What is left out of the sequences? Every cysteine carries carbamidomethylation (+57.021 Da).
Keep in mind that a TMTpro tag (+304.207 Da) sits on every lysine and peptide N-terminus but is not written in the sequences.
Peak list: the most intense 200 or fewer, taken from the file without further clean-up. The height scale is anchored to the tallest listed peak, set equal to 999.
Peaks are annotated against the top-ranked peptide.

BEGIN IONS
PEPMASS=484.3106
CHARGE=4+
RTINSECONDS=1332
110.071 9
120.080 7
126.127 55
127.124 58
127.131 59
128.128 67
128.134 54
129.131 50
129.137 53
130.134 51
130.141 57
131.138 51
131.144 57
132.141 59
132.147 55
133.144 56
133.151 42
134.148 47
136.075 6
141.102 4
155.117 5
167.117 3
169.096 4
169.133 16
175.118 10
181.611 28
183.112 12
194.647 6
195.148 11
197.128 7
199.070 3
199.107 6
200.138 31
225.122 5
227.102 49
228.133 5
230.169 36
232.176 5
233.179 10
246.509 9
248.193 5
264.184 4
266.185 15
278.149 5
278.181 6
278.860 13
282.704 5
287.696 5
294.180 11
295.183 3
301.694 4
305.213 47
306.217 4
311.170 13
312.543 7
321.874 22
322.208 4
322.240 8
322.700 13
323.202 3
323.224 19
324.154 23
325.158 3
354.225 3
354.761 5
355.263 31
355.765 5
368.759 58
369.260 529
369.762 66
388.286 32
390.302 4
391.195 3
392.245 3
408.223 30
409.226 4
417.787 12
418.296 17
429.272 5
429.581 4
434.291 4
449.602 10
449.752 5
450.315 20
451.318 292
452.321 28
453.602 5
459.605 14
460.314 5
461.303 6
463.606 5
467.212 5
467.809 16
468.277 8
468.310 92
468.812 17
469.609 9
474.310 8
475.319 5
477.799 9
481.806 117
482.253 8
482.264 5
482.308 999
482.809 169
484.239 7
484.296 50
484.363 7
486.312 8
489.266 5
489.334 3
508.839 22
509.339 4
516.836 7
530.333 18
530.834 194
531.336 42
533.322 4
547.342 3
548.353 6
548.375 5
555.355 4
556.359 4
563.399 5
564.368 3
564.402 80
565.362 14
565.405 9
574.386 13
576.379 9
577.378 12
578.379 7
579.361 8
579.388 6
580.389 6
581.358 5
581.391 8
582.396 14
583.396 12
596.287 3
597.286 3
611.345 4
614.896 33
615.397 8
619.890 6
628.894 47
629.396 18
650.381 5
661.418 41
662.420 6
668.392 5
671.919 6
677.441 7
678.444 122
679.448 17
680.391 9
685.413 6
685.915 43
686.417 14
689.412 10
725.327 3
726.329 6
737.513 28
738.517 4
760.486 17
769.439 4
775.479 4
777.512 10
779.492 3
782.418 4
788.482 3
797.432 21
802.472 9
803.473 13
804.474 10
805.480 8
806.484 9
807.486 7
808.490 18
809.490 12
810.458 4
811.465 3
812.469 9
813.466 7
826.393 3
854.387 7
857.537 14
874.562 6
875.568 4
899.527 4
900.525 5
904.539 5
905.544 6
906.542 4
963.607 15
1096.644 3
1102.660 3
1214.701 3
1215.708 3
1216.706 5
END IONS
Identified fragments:
451.318	y1
564.402	y2
282.704	y2++
678.444	y3
777.512	y4
874.562	y5
486.312	y6++
737.513	b1
369.260	b1++
417.787	b2++
963.607	b3
482.308	b3++
530.834	b4++
579.361	b5++
628.894	b6++
685.915	b7++
434.291	y1-NH3
661.418	y3-NH3
760.486	y4-NH3
857.537	y5-NH3
429.272	y5-NH3++
477.799	y6-NH3++
619.890	b6-H2O++
169.133	int PV-CO
197.128	int PV
199.107	int PE-CO
200.138	int NL-CO
227.102	int PE
228.133	int NL
294.180	int PPV
311.170	int PVN
324.154	int PEP
408.223	int PPVN
305.213	intact tag
126.127	reporter
127.124	reporter
127.131	reporter
128.128	reporter
128.134	reporter
129.131	reporter
129.137	reporter
130.134	reporter
130.141	reporter
131.138	reporter
131.144	reporter
132.141	reporter
132.147	reporter
133.144	reporter
133.151	reporter
134.148	reporter
295.183	int PPV isotope
306.217	intact tag isotope
325.158	int PEP isotope
369.762	b1++ isotope
409.226	int PPVN isotope
452.321	y1 isotope
482.809	b3++ isotope
531.336	b4++ isotope
565.405	y2 isotope
629.396	b6++ isotope
662.420	y3-NH3 isotope
679.448	y3 isotope
686.417	b7++ isotope
738.517	b1 isotope
875.568	y5 isotope
Peptide: KPEPPVNLK
Estimated confidence: 0.99
Modified residues: only the fixed ones; Calculated mass: 1933.2182 Da; Matched intensity: 74%; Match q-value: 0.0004; From protein: C-Jun-amino-terminal kinase-interacting protein 4 (SPAG9, O60271); Precursor neutral mass: 1933.213 Da; Stretches of unproven order: none

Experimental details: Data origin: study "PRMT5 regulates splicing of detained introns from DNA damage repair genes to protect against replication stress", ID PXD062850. The sample material stems from Homo sapiens. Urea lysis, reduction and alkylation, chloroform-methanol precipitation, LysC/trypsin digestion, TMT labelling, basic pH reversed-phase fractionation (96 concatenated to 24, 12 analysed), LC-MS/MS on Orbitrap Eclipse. Sample conditions: material: Merkel cell carcinoma cells. The enzyme used for digestion was trypsin. Which instrument and fragmentation? Orbitrap Eclipse and HCD.